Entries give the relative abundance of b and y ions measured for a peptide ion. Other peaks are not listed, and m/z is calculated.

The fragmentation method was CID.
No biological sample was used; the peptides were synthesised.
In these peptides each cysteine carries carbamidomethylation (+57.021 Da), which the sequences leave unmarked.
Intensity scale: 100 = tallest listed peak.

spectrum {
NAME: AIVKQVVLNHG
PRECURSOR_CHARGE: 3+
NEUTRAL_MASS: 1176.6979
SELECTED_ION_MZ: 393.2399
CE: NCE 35
| m/e | I | annotation |
| --- | --- | --- |
| 185.128 | 7 | b2 |
| 213.098 | 1 | y2 |
| 220.616 | 3 | y4^2+ |
| 270.150 | 4 | y5^2+ |
| 270.679 | 2 | b5^2+ |
| 284.197 | 1 | b3 |
| 319.685 | 1 | y6^2+ |
| 320.213 | 6 | b6^2+ |
| 327.141 | 6 | y3 |
| 369.747 | 25 | b7^2+ |
| 426.289 | 3 | b8^2+ |
| 440.225 | 56 | y4 |
| 447.761 | 4 | y8^2+ |
| 497.296 | 100 | y9^2+ |
| 539.294 | 9 | y5 |
| 540.350 | 7 | b5 |
| 553.838 | 3 | y10^2+ |
| 639.419 | 26 | b6 |
| 738.487 | 3 | b7 |
}

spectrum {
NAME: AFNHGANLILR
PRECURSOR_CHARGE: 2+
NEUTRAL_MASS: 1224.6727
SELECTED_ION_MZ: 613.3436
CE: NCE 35
| m/e | I | annotation |
| --- | --- | --- |
| 175.119 | 2 | y1 |
| 219.113 | 2 | b2 |
| 288.203 | 7 | y2 |
| 314.711 | 2 | y5^2+ |
| 333.156 | 2 | b3 |
| 401.287 | 9 | y3 |
| 447.269 | 40 | y8^2+ |
| 470.215 | 21 | b4 |
| 504.291 | 72 | y9^2+ |
| 514.371 | 5 | y4 |
| 526.288 | 1 | b10^2+ |
| 527.236 | 10 | b5 |
| 577.825 | 14 | y10^2+ |
| 598.273 | 12 | b6 |
| 628.414 | 12 | y5 |
| 699.451 | 19 | y6 |
| 712.316 | 4 | b7 |
| 756.473 | 100 | y7 |
| 825.400 | 8 | b8 |
| 893.532 | 28 | y8 |
| 938.484 | 9 | b9 |
| 1007.574 | 8 | y9 |
| 1051.568 | 8 | b10 |
}

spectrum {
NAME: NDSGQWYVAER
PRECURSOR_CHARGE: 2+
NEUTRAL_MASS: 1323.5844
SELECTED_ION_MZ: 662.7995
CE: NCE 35
| m/e | I | annotation |
| --- | --- | --- |
| 230.077 | 13 | b2 |
| 304.162 | 7 | y2 |
| 317.109 | 5 | b3 |
| 374.131 | 2 | b4 |
| 375.199 | 42 | y3 |
| 474.267 | 29 | y4 |
| 476.238 | 100 | y7^2+ |
| 502.189 | 15 | b5 |
| 548.265 | 7 | y9^2+ |
| 605.778 | 7 | y10^2+ |
| 637.330 | 49 | y5 |
| 688.269 | 16 | b6 |
| 823.410 | 54 | y6 |
| 851.332 | 11 | b7 |
| 950.400 | 18 | b8 |
| 951.468 | 16 | y7 |
| 1008.490 | 31 | y8 |
| 1021.437 | 5 | b9 |
| 1095.522 | 38 | y9 |
| 1150.480 | 6 | b10 |
}

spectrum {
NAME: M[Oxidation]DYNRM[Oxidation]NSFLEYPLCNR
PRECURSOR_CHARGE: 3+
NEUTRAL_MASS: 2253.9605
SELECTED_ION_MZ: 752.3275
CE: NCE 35
| m/e | I | annotation |
| --- | --- | --- |
| 289.162 | 1 | y2 |
| 330.168 | 9 | y5^2+ |
| 411.700 | 11 | y6^2+ |
| 449.193 | 6 | y3 |
| 476.221 | 1 | y7^2+ |
| 479.181 | 2 | b7^2+ |
| 522.697 | 6 | b8^2+ |
| 532.763 | 5 | y8^2+ |
| 562.277 | 6 | y4 |
| 596.232 | 12 | b9^2+ |
| 606.298 | 3 | y9^2+ |
| 652.774 | 15 | b10^2+ |
| 659.329 | 100 | y5 |
| 696.277 | 2 | b5 |
| 717.295 | 79 | b11^2+ |
| 798.827 | 70 | b12^2+ |
| 822.393 | 42 | y6 |
| 843.312 | 5 | b6 |
| 847.353 | 4 | b13^2+ |
| 903.895 | 5 | b14^2+ |
| 915.425 | 2 | y14^2+ |
| 951.435 | 31 | y7 |
| 957.355 | 2 | b7 |
| 983.910 | 4 | b15^2+ |
| 996.956 | 2 | y15^2+ |
| 1044.387 | 3 | b8 |
| 1064.519 | 13 | y8 |
| 1191.456 | 6 | b9 |
| 1211.588 | 3 | y9 |
| 1304.540 | 2 | b10 |
| 1433.582 | 3 | b11 |
| 1596.646 | 2 | b12 |
}

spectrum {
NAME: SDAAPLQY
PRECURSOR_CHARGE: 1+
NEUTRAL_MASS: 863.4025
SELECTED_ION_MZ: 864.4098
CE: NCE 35
| m/e | I | annotation |
| --- | --- | --- |
| 310.140 | 7 | y2 |
| 345.140 | 2 | b4 |
| 423.224 | 2 | y3 |
| 442.193 | 3 | b5 |
| 520.277 | 100 | y4 |
| 555.277 | 14 | b6 |
| 591.314 | 12 | y5 |
| 683.336 | 91 | b7 |
}

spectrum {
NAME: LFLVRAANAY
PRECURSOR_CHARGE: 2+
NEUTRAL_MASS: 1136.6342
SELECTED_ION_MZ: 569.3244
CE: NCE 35
| m/e | I | annotation |
| --- | --- | --- |
| 182.081 | 13 | y1 |
| 253.118 | 20 | y2 |
| 261.160 | 40 | b2 |
| 333.172 | 1 | y6^2+ |
| 367.161 | 25 | y3 |
| 374.244 | 21 | b3 |
| 386.247 | 2 | b7^2+ |
| 438.198 | 11 | y4 |
| 439.248 | 13 | y8^2+ |
| 443.269 | 7 | b8^2+ |
| 473.312 | 14 | b4 |
| 478.787 | 58 | b9^2+ |
| 509.235 | 13 | y5 |
| 512.782 | 12 | y9^2+ |
| 629.413 | 25 | b5 |
| 665.337 | 34 | y6 |
| 700.450 | 13 | b6 |
| 764.405 | 45 | y7 |
| 771.488 | 73 | b7 |
| 877.489 | 100 | y8 |
| 885.531 | 47 | b8 |
| 956.568 | 45 | b9 |
| 1024.557 | 5 | y9 |
}

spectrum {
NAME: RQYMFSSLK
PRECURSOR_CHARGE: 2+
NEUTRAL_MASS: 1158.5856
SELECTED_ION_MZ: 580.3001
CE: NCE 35
| m/e | I | annotation |
| --- | --- | --- |
| 260.197 | 15 | y2 |
| 285.167 | 3 | b2 |
| 290.139 | 1 | b4^2+ |
| 347.229 | 14 | y3 |
| 363.673 | 5 | b5^2+ |
| 407.189 | 3 | b6^2+ |
| 434.261 | 17 | y4 |
| 448.230 | 11 | b3 |
| 450.705 | 4 | b7^2+ |
| 502.250 | 7 | y8^2+ |
| 507.247 | 6 | b8^2+ |
| 712.370 | 6 | y6 |
| 726.339 | 38 | b5 |
| 813.371 | 26 | b6 |
| 875.433 | 7 | y7 |
| 900.403 | 73 | b7 |
| 1003.492 | 11 | y8 |
| 1013.487 | 100 | b8 |
}

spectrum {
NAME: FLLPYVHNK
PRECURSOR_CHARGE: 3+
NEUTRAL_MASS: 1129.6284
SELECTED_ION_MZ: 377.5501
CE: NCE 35
| m/e | I | annotation |
| --- | --- | --- |
| 199.611 | 1 | y3^2+ |
| 261.156 | 26 | y2 |
| 330.677 | 2 | y5^2+ |
| 398.215 | 4 | y3 |
| 435.747 | 100 | b7^2+ |
| 492.287 | 7 | y8^2+ |
| 492.769 | 7 | b8^2+ |
| 497.283 | 4 | y4 |
| 634.360 | 1 | b5 |
| 660.346 | 4 | y5 |
| 757.399 | 3 | y6 |
}

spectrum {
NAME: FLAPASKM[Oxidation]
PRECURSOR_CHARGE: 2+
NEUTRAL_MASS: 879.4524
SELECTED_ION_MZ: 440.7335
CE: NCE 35
| m/e | I | annotation |
| --- | --- | --- |
| 166.053 | 1 | y1 |
| 261.160 | 64 | b2 |
| 275.139 | 7 | y5^2+ |
| 310.657 | 20 | y6^2+ |
| 332.197 | 57 | b3 |
| 381.180 | 2 | y3 |
| 452.217 | 2 | y4 |
| 549.270 | 100 | y5 |
| 620.307 | 83 | y6 |
| 715.414 | 3 | b7 |
| 733.391 | 1 | y7 |
}

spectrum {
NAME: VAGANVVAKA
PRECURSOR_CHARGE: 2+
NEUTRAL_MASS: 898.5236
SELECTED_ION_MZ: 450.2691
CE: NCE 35
| m/e | I | annotation |
| --- | --- | --- |
| 171.113 | 26 | b2 |
| 218.150 | 10 | y2 |
| 228.134 | 4 | b3 |
| 289.187 | 11 | y3 |
| 299.171 | 11 | b4 |
| 365.216 | 3 | y8^2+ |
| 388.255 | 13 | y4 |
| 400.735 | 6 | y9^2+ |
| 405.745 | 40 | b9^2+ |
| 413.214 | 4 | b5 |
| 487.324 | 4 | y5 |
| 512.283 | 14 | b6 |
| 601.367 | 14 | y6 |
| 611.351 | 11 | b7 |
| 672.404 | 3 | y7 |
| 682.388 | 20 | b8 |
| 729.425 | 100 | y8 |
| 800.462 | 15 | y9 |
| 810.483 | 1 | b9 |
}

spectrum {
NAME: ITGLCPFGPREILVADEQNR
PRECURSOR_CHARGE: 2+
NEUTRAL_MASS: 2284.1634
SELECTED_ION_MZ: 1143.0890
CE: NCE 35
| m/e | I | annotation |
| --- | --- | --- |
| 417.220 | 13 | y3 |
| 545.275 | 4 | b5 |
| 546.263 | 86 | y4 |
| 661.290 | 9 | y5 |
| 720.384 | 2 | y12^2+ |
| 732.327 | 10 | y6 |
| 748.894 | 6 | y13^2+ |
| 777.429 | 1 | b14^2+ |
| 822.429 | 1 | y14^2+ |
| 831.396 | 11 | y7 |
| 870.955 | 19 | y15^2+ |
| 934.982 | 3 | b17^2+ |
| 943.471 | 7 | b9 |
| 944.480 | 10 | y8 |
| 950.970 | 8 | y16^2+ |
| 999.012 | 2 | b18^2+ |
| 1007.512 | 2 | y17^2+ |
| 1036.023 | 12 | y18^2+ |
| 1056.033 | 1 | b19^2+ |
| 1057.564 | 13 | y9 |
| 1099.572 | 9 | b10 |
| 1186.606 | 6 | y10 |
| 1228.614 | 8 | b11 |
| 1341.698 | 5 | b12 |
| 1342.707 | 4 | y11 |
| 1439.760 | 1 | y12 |
| 1454.782 | 10 | b13 |
| 1553.851 | 11 | b14 |
| 1624.888 | 6 | b15 |
| 1643.850 | 4 | y14 |
| 1739.915 | 76 | b16 |
| 1740.903 | 100 | y15 |
| 1868.958 | 10 | b17 |
| 1997.016 | 2 | b18 |
}

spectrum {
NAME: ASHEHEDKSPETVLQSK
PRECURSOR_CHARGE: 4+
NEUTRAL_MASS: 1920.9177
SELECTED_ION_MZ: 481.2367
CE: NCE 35
| m/e | I | annotation |
| --- | --- | --- |
| 147.113 | 1 | y1 |
| 159.076 | 3 | b2 |
| 213.093 | 2 | b4^2+ |
| 234.145 | 11 | y2 |
| 238.147 | 9 | y4^2+ |
| 281.622 | 14 | b5^2+ |
| 287.682 | 6 | y5^2+ |
| 296.135 | 4 | b3 |
| 338.205 | 6 | y6^2+ |
| 346.143 | 13 | b6^2+ |
| 362.203 | 15 | y3 |
| 372.880 | 2 | y10^3+ |
| 373.500 | 4 | b10^3+ |
| 402.727 | 1 | y7^2+ |
| 403.657 | 5 | b7^2+ |
| 411.222 | 15 | y11^3+ |
| 416.514 | 41 | b11^3+ |
| 425.178 | 11 | b4 |
| 450.197 | 38 | b12^3+ |
| 454.237 | 9 | y12^3+ |
| 467.704 | 53 | b8^2+ |
| 475.287 | 100 | y4 |
| 494.769 | 2 | y9^2+ |
| 499.923 | 4 | y13^3+ |
| 511.220 | 9 | b9^2+ |
| 520.914 | 5 | b14^3+ |
| 542.937 | 11 | y14^3+ |
| 558.817 | 5 | y10^2+ |
| 559.747 | 3 | b10^2+ |
| 562.237 | 10 | b5 |
| 563.601 | 5 | b15^3+ |
| 574.356 | 36 | y5 |
| 588.623 | 60 | y15^3+ |
| 616.330 | 11 | y11^2+ |
| 617.634 | 26 | y16^3+ |
| 624.268 | 31 | b11^2+ |
| 674.792 | 24 | b12^2+ |
| 675.404 | 49 | y6 |
| 680.851 | 16 | y12^2+ |
| 691.279 | 2 | b6 |
| 724.326 | 17 | b13^2+ |
| 749.381 | 2 | y13^2+ |
| 780.868 | 3 | b14^2+ |
| 804.446 | 2 | y7 |
| 806.306 | 4 | b7 |
| 813.902 | 1 | y14^2+ |
| 844.897 | 2 | b15^2+ |
| 901.499 | 2 | y8 |
| 934.401 | 1 | b8 |
| 988.531 | 1 | y9 |
}

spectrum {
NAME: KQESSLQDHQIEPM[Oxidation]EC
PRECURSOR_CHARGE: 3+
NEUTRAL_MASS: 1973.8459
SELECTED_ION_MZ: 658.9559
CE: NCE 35
| m/e | I | annotation |
| --- | --- | --- |
| 308.091 | 2 | y2 |
| 552.179 | 33 | y4 |
| 647.823 | 12 | b11^2+ |
| 681.222 | 3 | y5 |
| 712.344 | 100 | b12^2+ |
| 760.871 | 2 | b13^2+ |
| 834.388 | 33 | b14^2+ |
| 898.910 | 49 | b15^2+ |
}